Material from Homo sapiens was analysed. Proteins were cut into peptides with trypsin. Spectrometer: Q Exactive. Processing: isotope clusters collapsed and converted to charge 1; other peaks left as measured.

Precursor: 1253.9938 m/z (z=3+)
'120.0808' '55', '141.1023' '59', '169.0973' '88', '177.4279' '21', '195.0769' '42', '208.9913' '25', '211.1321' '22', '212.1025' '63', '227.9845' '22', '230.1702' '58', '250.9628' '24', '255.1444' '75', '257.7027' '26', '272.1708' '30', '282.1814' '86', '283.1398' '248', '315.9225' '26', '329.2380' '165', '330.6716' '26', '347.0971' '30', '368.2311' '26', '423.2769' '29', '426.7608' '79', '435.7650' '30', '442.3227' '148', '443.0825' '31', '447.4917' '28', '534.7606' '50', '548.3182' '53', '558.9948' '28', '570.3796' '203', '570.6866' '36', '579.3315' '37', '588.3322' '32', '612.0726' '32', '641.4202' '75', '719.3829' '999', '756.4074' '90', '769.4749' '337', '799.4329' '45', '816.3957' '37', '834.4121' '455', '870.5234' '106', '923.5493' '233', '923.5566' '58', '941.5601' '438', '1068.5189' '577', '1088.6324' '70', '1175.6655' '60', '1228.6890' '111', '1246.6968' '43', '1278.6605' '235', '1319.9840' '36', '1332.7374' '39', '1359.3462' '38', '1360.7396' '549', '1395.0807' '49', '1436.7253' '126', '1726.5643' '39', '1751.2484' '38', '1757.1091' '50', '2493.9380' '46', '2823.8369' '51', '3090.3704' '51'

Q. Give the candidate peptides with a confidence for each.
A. (tmt)-VIQAQTAFSANPANPAILSEASAPIPHDGNLYPR [0.99]

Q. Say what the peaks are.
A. 120.0808 immonium F, 141.1023 int PA-CO, 169.0973 int PA, 212.1025 int NP, 230.1702 whole tag, 255.1444 y2-NH3, 272.1708 y2, 282.1814 int PAI, 283.1398 int ANP, 329.2380 b1, 442.3227 b2, 534.7606 y9^2+, 548.3182 y4, 570.3796 b3, 641.4202 b4, 719.3829 y6, 769.4749 b5, 816.3957 y7-H2O, 834.4121 y7, 870.5234 b6, 923.5493 b7-H2O, 941.5601 b7, 1068.5189 y9, 1088.6324 b8, 1175.6655 b9, 1228.6890 b10-H2O, 1246.6968 b10, 1278.6605 y11, 1332.7374 a11, 1360.7396 b11, 1436.7253 y13

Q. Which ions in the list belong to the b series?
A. b1, b2, b3, b4, b5, b6, b7, b8, b9, b10 and b11.